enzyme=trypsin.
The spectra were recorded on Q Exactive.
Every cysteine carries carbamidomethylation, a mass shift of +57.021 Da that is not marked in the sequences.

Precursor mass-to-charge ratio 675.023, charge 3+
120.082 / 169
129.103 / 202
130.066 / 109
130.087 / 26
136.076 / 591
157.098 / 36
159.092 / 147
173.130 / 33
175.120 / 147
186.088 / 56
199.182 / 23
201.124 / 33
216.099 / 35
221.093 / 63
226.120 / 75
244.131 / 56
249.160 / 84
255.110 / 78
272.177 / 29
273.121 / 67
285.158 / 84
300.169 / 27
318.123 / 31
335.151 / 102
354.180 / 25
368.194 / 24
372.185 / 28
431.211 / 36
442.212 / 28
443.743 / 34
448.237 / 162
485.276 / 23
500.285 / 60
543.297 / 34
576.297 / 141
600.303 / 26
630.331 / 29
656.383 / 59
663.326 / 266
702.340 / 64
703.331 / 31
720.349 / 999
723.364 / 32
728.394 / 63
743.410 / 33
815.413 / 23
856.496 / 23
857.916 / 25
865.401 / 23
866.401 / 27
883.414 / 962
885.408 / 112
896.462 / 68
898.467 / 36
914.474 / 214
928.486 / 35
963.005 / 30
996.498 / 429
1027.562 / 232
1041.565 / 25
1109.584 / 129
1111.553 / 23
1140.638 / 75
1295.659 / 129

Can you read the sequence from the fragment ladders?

Precursor at m/z 675.023 and 3+, hence neutral mass 2022.047 Da.

y ions in order from the C-terminus, measured from water plus a proton (19.018):
y1 175.120: +156.102 = R
y2 335.151: +160.031 = C(+57.02)
y3 448.237: +113.086 = L/I
y4 576.297: +128.060 = Q
y5 663.326: +87.029 = S
y6 720.349: +57.023 = G
y7 883.414: +163.065 = Y
y8 996.498: +113.084 = L/I
y9 1109.584: +113.086 = L/I
y10 1295.659: +186.075 = W
Beyond the last y ion, up to the whole peptide (MH+): 727.40 = an open gap

The b ladder begins at 1.007 (a proton) and is read from the N-terminus:
b? 157.098: +156.091 = a gap consistent with R, or G + V
b? 285.158: +128.060 = Q
b? 372.185: +87.027 = S
b? 485.276: +113.091 = L/I
b? 600.303: +115.027 = D
b? 728.394: +128.091 = K
b? 914.474: +186.080 = W
b? 1027.562: +113.088 = L/I
b? 1140.638: +113.076 = L/I

Reading, N- to C-terminus: [gap 156.091]QSLDKWLLYGSQLCR (unresolved stretches are given as masses). I and L are not distinguished.

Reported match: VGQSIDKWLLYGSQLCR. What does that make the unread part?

The gap of 156.091 is VG, calculated 156.090.
Peptide mass: 2022.036 Da (calculated).

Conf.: 99%
Identified fragments: a2 (129.10) | immonium Y (136.08) | b2 (157.10) | immonium W (159.09) | internal SI-CO (173.13) | y1 (175.12) | internal GQ (186.09) | internal SI (201.12) | internal QS (216.10) | internal YG (221.09) | internal DK (244.13) | internal GQS-H2O (255.11) | internal GQS (273.12) | b3 (285.16) | y2-NH3 (318.12) | y2 (335.15) | b4-H2O (354.18) | b4 (372.19) | y3-NH3 (431.21) | y7 2+ (442.21) | y3 (448.24) | b5 (485.28) | internal IDKW (543.30) | y4 (576.30) | b6 (600.30) | y5 (663.33) | y6-H2O (702.34) | y6-NH3 (703.33) | y6 (720.35) | b7 (728.39) | y7-H2O (865.40) | y7-NH3 (866.40) | y7 (883.41) | b8-H2O (896.46) | b8 (914.47) | y8 (996.50) | b9 (1027.56) | y9 (1109.58) | b10 (1140.64) | y10 (1295.66)